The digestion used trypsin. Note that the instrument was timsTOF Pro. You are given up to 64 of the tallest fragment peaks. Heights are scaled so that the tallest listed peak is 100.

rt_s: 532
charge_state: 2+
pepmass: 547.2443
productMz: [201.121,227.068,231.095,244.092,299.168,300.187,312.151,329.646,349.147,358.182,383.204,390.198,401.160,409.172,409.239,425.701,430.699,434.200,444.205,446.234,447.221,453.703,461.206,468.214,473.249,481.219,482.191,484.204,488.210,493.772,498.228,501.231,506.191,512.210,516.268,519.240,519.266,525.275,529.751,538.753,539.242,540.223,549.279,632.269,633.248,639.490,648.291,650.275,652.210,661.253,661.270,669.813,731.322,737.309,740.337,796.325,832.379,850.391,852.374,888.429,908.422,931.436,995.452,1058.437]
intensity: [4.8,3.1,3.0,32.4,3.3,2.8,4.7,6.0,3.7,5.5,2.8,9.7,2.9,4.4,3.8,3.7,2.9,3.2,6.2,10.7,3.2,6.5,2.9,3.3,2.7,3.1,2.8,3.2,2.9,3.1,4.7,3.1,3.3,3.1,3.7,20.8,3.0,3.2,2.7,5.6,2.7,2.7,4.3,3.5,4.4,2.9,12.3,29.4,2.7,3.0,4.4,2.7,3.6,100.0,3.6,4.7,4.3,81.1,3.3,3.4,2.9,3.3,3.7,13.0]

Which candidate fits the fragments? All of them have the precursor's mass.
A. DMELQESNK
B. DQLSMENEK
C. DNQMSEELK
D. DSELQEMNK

Answer: B

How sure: 0.99
Peak labels: 737.31 is y6 | 850.39 is y7 | 244.09 is b2 | 650.28 is y5 | 519.24 is y4 | 390.20 is y3 | 444.21 is b4 | 201.12 is internal LS | 633.25 is y5-17 | 832.38 is y7-18 | 425.70 is y7(2+) | 632.27 is y5-18 | 501.23 is y4-18 | 227.07 is b2-17 | 481.22 is y8-17(2+) | 461.21 is internal LSME